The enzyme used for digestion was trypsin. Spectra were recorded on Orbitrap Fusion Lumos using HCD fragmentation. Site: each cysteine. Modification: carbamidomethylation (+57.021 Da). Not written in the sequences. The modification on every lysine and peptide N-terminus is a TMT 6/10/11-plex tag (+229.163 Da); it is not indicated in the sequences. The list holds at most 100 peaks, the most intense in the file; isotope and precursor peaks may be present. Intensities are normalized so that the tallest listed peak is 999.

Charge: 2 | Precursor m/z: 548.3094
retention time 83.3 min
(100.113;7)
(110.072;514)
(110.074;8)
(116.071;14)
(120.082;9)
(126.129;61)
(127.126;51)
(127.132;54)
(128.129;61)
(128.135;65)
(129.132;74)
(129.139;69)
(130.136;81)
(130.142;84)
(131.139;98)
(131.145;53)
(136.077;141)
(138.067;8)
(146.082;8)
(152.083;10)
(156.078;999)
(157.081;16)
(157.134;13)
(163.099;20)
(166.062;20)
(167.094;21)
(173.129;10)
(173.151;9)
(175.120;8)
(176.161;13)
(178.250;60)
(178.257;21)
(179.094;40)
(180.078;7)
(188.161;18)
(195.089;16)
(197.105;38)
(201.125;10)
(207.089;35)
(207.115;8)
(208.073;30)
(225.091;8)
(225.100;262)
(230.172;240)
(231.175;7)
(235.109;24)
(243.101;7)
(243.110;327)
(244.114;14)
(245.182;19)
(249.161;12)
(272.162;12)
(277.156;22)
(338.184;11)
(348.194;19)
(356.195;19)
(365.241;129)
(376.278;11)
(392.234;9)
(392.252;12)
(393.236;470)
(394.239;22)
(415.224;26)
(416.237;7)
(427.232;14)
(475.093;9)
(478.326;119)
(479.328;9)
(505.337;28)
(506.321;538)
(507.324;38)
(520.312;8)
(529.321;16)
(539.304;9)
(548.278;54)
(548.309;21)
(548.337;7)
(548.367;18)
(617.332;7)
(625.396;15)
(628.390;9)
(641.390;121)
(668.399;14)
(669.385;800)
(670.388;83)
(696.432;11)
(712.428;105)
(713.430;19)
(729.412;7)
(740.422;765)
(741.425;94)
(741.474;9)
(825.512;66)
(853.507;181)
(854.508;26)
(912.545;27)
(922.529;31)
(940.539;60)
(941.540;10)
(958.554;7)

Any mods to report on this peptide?
Modifications to report: none.

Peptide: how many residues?
Length: 7 residues.

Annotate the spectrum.
y(1) 156.078; b(3) 669.385; b(4) 740.422; b(2) 506.321; imm. H 110.072; b(1) 393.236; y(2) 243.110; y(2)-H2O 225.100; cleaved tag 230.172; b(5) 853.507; imm. Y 136.077; a(1) 365.241; a(3) 641.390; a(2) 478.326; a(4) 712.428; reporter ion 131.139; b(4) 13C 741.425; reporter ion 130.142; b(3) 13C 670.388; reporter ion 130.136; reporter ion 129.132; reporter ion 129.139; a(5) 825.512; reporter ion 128.135; reporter ion 128.129; reporter ion 126.129; b(6) 940.539; reporter ion 127.132; reporter ion 131.145; reporter ion 127.126; b(2) 13C 507.324; b(6)-H2O 922.529; a(6) 912.545; b(5) 13C 854.508; YA internal 235.109; IY internal 277.156; b(1) 13C 394.239; prec++ 548.309; y(3) 356.195; a(4) 13C 713.430; IYA internal 348.194; y(1) 13C 157.081; y(2) 13C 244.114; y(4) 427.232; IY-CO internal 249.161; ALS internal 272.162; y(3)-H2O 338.184; b(6) 13C 941.540; LS-CO internal 173.129; LS internal 201.125; prec-H2O++ 539.304; a(2) 13C 479.328; YA-CO internal 207.115; y(1)-H2O 138.067; cleaved tag 13C 231.175

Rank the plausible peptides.
YIYALSH
Certainty: 99%

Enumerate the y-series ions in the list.
y1, y2, y3 and y4.

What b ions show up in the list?
b1, b2, b3, b4, b5 and b6.

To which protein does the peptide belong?
Smf/DprA SLOG domain-containing protein (Dhaf_0674, B8FVV3), residues 240 to 246.

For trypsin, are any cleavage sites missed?
There are none.